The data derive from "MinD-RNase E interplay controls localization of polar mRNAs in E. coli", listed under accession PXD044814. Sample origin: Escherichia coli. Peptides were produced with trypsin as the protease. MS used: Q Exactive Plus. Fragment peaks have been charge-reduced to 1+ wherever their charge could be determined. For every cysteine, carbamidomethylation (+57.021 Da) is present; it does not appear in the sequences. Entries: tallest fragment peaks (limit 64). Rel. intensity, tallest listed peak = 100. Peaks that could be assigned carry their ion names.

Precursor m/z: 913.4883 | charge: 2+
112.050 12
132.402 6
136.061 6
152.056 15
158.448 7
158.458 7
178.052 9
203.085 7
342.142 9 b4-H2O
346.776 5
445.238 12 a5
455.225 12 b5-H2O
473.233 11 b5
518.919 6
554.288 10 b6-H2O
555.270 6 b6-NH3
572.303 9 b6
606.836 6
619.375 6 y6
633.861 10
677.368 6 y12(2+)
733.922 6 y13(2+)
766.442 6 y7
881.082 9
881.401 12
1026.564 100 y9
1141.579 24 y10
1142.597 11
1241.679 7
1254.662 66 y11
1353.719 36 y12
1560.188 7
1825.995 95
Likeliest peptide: SNTGLVIDPYFSGTKVK
Est. probability: 90%
Mods: none
Theoretical neutral mass: 1824.9622 Da
Precursor mass error: -0.1 ppm
Intensity explained: 57%
Backbone bonds with an ion: 7 of 16
Taxon: Escherichia coli
Observed mass: 1824.962 Da
Residues the ladder does not order: S1-G4, P9-Y10, S12-K17